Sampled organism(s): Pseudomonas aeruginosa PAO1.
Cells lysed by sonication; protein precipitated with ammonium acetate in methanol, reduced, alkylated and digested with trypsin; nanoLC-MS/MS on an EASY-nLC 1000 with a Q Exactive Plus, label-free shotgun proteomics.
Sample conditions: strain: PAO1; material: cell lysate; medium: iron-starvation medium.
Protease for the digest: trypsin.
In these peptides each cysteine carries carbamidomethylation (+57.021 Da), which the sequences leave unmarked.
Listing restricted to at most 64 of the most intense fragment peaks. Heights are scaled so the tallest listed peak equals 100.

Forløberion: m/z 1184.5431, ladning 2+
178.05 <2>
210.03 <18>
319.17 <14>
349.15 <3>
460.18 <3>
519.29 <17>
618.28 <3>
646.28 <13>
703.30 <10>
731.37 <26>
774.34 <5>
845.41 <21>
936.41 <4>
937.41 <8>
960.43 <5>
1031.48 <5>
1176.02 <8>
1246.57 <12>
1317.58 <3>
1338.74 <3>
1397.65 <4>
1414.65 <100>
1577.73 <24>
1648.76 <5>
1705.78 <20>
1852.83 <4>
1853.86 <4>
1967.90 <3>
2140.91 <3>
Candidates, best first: {"QVSSNFGAYPASQADNPDSISGR": 0.99}
Mods: none | Chemical formula: C99H150N30O38 | Calculated mass: 2367.0727 Da | Error: -0.5 ppm | Bonds covered: 13 of 22 | From protein: DUF2138 domain-containing protein (PA4491, Q9HVT0) | Location: 446-468 | Residues whose order the peaks leave open: Q1-N5, S12-Q13, P17-D18, S19-I20, S21-R23
Annotated peaks:
178.05 <2> = ?
210.03 <18> = ?
319.17 <14> = y3
349.15 <3> = internal SNF
460.18 <3> = ?
519.29 <17> = y5
618.28 <3> = ?
646.28 <13> = b6-NH3
703.30 <10> = b7-NH3
731.37 <26> = y7
774.34 <5> = b8-NH3
845.41 <21> = y8
936.41 <4> = b9-H2O
937.41 <8> = b9-NH3
960.43 <5> = y9
1031.48 <5> = y10
1176.02 <8> = precursor-NH3++
1246.57 <12> = y12
1317.58 <3> = y13
1338.74 <3> = ?
1397.65 <4> = y14-NH3
1414.65 <100> = y14
1577.73 <24> = y15
1648.76 <5> = y16
1705.78 <20> = y17
1852.83 <4> = y18
1853.86 <4> = ?
1967.90 <3> = ?
2140.91 <3> = ?